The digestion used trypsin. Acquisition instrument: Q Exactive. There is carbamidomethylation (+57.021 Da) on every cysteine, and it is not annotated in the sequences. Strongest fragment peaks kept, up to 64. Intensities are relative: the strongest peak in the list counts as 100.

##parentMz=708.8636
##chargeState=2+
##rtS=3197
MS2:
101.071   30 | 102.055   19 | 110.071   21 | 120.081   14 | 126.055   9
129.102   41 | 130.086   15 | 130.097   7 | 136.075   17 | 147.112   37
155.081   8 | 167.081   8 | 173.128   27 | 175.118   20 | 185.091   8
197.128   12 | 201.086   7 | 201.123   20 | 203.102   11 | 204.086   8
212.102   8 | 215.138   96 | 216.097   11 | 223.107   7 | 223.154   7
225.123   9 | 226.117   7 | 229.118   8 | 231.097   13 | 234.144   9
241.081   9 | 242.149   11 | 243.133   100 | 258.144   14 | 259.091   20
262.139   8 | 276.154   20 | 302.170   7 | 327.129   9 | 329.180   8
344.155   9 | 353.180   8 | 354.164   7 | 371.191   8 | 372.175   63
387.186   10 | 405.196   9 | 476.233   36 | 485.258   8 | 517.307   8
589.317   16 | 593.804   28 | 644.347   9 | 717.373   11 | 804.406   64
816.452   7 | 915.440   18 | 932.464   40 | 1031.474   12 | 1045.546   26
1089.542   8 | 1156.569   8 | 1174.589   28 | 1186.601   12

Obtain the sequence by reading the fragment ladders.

Precursor neutral mass is 1415.713 Da (m/z 708.8636, charge state 2+).

y series, read from the C-terminus, beginning at water plus a proton (19.018):
y1 147.112: +128.094 = K
y2 276.154: +129.042 = E
y3 405.196: +129.042 = E
y4 476.233: +71.037 = A
y5 589.317: +113.084 = L/I
y6 717.373: +128.056 = Q
y7 804.406: +87.033 = S
y8 932.464: +128.058 = Q
y9 1045.546: +113.082 = L/I
y10 1174.589: +129.043 = E
Step from the last y ion to MH+: 242.13 = a gap, perhaps E + L/I, or K + N

With a proton (1.007) as the starting point, the b ladder from the N-terminus reads:
b2 243.133: +242.126 = a gap, perhaps E + L/I, or K + N
b3 372.175: +129.042 = E
b4 485.258: +113.083 = L/I

From these steps alone: {242.126}ELQSQLAEEK. L stands for leucine or isoleucine, which have the same mass.

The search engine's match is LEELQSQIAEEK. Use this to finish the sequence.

242.126 = LE (calculated 242.127)
Its calculated mass is 1415.714 Da, and the precursor gives 1415.713.

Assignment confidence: 99%
Matched peaks: y1 at 147.112, y2 at 276.154, y3 at 405.196, y4 at 476.233, y5 at 589.317, y6 at 717.373, y7 at 804.406, y8 at 932.464, y9 at 1045.546, y10 at 1174.589, b2 at 243.133, b3 at 372.175, b4 at 485.258, y1-18 at 129.102, y1-17 at 130.086, y2-18 at 258.144, y3-18 at 387.186, y8-17 at 915.440, y10-18 at 1156.569, b2-18 at 225.123, b3-18 at 354.164, a2 at 215.138, int AE at 201.086, int QS at 216.097, int EE-28 at 231.097, int EE-18 at 241.081, int LQ at 242.149, int EE at 259.091, int LQS at 329.180, int QSQ at 344.155, int ELQ-18 at 353.180, int ELQ at 371.191, immonium Q at 101.071, immonium E at 102.055